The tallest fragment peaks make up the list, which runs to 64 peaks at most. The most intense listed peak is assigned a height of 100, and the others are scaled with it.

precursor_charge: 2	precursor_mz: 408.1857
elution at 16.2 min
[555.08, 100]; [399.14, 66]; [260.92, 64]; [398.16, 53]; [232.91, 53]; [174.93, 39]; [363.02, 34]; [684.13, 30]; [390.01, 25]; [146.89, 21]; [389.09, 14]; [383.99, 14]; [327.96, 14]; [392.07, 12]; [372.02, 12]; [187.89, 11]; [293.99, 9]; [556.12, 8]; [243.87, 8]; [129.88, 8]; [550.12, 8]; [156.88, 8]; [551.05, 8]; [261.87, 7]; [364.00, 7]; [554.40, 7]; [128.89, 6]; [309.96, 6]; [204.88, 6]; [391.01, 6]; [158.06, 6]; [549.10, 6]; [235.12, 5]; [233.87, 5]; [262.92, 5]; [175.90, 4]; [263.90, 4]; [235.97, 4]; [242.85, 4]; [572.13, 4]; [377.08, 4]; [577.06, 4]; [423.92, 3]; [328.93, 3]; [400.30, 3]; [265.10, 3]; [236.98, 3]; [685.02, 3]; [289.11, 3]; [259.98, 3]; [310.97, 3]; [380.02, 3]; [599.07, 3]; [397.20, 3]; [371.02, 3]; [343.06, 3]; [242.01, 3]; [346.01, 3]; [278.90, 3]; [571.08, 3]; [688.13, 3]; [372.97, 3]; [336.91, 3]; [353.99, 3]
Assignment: MEYGSTK (confidence 80%) or anything else (confidence 20%)
Precursor neutral mass: 814.357 Da
Peak labels: {"y1-NH3": 129.88, "y1": 146.89, "a2": 232.91, "b2-H2O": 242.85, "b2-NH3": 243.87, "b2": 260.92, "y4": 392.07, "p-H2O++": 399.14, "b3": 423.92, "b5-H2O": 550.12, "y5": 555.08, "y5 isotope": 556.12, "y6": 684.13, "y6 isotope": 685.02}

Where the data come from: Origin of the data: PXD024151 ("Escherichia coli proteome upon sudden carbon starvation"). The origin of the sample is Escherichia coli. Experimental condition: material: cells. The digesting enzyme was trypsin. Fragmentation by CID; spectra measured on LTQ Orbitrap Elite. The fragment scans are low resolution (about ±0.5 m/z).